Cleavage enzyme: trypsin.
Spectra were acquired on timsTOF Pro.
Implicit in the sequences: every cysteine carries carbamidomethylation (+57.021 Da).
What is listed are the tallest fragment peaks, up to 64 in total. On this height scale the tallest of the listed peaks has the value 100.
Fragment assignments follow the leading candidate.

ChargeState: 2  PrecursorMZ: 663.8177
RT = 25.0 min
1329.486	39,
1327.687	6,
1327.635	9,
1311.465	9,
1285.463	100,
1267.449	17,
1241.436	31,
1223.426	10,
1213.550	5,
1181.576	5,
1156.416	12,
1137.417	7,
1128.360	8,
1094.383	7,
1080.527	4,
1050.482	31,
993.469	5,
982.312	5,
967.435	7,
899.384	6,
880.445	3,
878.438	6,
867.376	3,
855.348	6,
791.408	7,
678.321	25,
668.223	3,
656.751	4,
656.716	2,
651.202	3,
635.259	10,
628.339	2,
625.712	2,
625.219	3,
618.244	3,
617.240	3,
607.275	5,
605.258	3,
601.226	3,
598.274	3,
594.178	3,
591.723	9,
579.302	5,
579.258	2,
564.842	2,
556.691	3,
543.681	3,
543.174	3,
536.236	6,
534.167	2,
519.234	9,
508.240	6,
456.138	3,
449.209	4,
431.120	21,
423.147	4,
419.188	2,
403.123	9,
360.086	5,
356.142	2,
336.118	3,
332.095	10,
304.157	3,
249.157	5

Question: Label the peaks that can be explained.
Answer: 678.321 is y6+ | 791.408 is y7+ | 878.438 is y8+ | 993.469 is y9+ | 1050.482 is y10+ | 1213.550 is y11+ | 607.275 is y11++ | 449.209 is b4+ | 536.236 is b5+ | 598.274 is y11-H2O++ | 249.157 is a2+ | 508.240 is a5+

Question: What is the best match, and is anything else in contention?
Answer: IYGDSISGNCLK
Reliability: very high

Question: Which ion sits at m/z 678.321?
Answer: Peak m/z 678.321 -> y6+: the last 6 residues (SGNCLK), charge 1+.